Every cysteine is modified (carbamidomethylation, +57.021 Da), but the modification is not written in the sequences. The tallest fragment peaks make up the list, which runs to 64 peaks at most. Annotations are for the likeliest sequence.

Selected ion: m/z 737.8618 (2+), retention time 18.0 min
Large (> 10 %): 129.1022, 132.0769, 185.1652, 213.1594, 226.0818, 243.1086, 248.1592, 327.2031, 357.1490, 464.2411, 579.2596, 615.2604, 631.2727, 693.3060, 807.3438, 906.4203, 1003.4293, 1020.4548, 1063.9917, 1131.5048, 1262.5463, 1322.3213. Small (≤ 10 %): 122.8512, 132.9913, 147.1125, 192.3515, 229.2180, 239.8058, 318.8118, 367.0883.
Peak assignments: 129.1022 = y1-H2O, 147.1125 = y1, 185.1652 = a2, 213.1594 = b2, 243.1086 = int(NQ), 248.1592 = y2, 327.2031 = b3, 357.1490 = int(NQN), 464.2411 = y4, 579.2596 = y5, 693.3060 = y6, 807.3438 = y7, 906.4203 = y8, 1003.4293 = y9-NH3, 1020.4548 = y9, 1131.5048 = y10-NH3, 1262.5463 = y11
Matches: {"IVNQNVNNDDTTK": "secure, 99%"}
Chemical formula: C59H99N19O25
Calculated monoisotopic mass: 1473.7059 Da
Precursor mass error: +2.1 ppm
Protein match: GPI-anchored micronemal antigen (PF3D7_0828800, Q8IBB9)
Position in protein: 354-366
Measured neutral mass: 1473.709 Da
Residues the ladder does not order: I1-V2, D10-T11

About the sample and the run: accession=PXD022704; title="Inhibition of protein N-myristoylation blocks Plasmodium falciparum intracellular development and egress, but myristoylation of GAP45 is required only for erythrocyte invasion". Origin (species): Plasmodium falciparum 3D7. The study tests how inhibiting N-myristoyltransferase with IMP-1002 during schizogony affects protein myristoylation in synchronized blood-stage Plasmodium falciparum. Parasites were metabolically labelled with the myristic acid analogue YnMyr for 11 hours (34 to 45 hours post-invasion) in the presence of IMP-1002 or DMSO. Labelled proteins were click-tagged, enriched on neutravidin and quantified label-free, with 3 biological replicates each injected 3 times. Experimental condition: strain: 3D7; material: schizont-stage parasites (saponin-lysed infected erythrocytes); treatment: vehicle (DMSO); time: 11 hours labelling, 34 to 45 hours post-invasion; medium: RPMI 1640 with Albumax II; extract: YnMyr-labelled proteins, neutravidin enriched. Cleaved with trypsin. The instrument in this experiment was Q Exactive.